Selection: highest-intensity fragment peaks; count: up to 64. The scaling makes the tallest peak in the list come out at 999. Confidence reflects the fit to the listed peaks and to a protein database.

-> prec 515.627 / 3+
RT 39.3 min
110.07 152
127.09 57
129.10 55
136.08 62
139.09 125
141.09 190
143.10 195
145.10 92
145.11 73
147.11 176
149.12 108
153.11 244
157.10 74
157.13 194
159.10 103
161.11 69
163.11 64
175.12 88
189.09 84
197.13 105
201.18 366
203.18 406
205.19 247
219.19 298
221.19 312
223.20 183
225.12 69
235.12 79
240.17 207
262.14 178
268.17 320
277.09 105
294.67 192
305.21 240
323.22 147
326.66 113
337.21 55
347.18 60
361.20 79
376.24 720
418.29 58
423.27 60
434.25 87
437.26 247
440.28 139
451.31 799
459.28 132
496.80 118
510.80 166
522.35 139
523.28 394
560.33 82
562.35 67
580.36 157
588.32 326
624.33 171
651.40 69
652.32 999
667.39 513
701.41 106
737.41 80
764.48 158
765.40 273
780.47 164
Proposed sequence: [iTRAQ8plex]-AM[Oxidation]EIISEK[iTRAQ8plex] (near certain, 99%)
Formula: C53[13C]14H117N15[15N]2O21S | Matched intensity: 41% | Cleavages seen: 7 of 7 | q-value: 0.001 | Neutral mass: 1543.859 Da
What each peak is: 451.31 [y1] | 580.36 [y2] | 667.39 [y3] | 780.47 [y4] | 376.24 [b1] | 523.28 [b2] | 652.32 [b3] | 765.40 [b4] | 562.35 [y2-H2O] | 459.28 [b2-CH4SO] | 588.32 [b3-CH4SO] | 624.33 [a3] | 737.41 [a4] | 305.21 [tag ion]

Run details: Taxonomy: Sus scrofa domesticus. Conditions of this sample: run type: fraction series; strain: Duroc x Landrace x Large White crossbred; material: longissimus dorsi skeletal muscle; multiplexed diets: control (1.31% lysine), lysine deficiency (0.83% lysine), lysine rescue, pooled reference; fraction: 10. Proteins were subjected to digestion with trypsin. Acquired on Orbitrap Fusion with HCD.